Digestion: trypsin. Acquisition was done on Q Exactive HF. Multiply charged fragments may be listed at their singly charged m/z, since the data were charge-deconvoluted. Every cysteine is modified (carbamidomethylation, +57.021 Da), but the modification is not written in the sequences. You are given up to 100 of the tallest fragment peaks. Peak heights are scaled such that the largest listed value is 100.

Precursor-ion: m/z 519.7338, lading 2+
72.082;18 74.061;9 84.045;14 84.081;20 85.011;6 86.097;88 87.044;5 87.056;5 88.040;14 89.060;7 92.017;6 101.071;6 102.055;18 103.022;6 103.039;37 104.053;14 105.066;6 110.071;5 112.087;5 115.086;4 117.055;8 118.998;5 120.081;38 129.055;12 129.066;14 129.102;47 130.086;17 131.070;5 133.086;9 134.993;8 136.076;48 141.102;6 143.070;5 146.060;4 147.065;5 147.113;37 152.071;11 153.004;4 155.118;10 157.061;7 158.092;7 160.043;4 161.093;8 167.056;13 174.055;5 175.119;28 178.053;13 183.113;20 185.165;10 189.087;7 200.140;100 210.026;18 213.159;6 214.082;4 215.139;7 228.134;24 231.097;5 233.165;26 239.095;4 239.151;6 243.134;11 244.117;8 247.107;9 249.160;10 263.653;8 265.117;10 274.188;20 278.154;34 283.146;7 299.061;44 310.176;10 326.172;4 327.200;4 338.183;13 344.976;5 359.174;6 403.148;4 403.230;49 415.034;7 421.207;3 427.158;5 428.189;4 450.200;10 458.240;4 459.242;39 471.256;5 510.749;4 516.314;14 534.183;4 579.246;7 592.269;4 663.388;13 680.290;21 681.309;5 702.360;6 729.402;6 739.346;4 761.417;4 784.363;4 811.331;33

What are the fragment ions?
147.113: y1 +K; 278.154: y2 +M; 450.200: y4 +GD; 579.246: y5 +E; 680.290: y6 +T; 811.331: y7 +M; 228.134: b2 +NL; 359.174: b3 +M; 129.102: y1-H2O; 130.086: y1-NH3; 87.056: a1; 200.140: a2; 403.148: internal TEGD; 74.061: imm(T); 84.045: imm(E-H2O); 84.081: imm(K-NH3); 86.097: imm(L/I); 88.040: imm(D); 102.055: imm(E); 104.053: imm(M)

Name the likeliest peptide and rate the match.
1) NLMTEGDMK, 0.99

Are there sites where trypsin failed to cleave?
No.

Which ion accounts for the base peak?
m/z 200.140 = a2; the first 2 residues (NL), charge 1+, minus CO.

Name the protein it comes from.
Transcription elongation factor SPT6 (SPT6, P23615, Saccharomyces cerevisiae), residues 308 to 316.

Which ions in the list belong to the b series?
b2 and b3.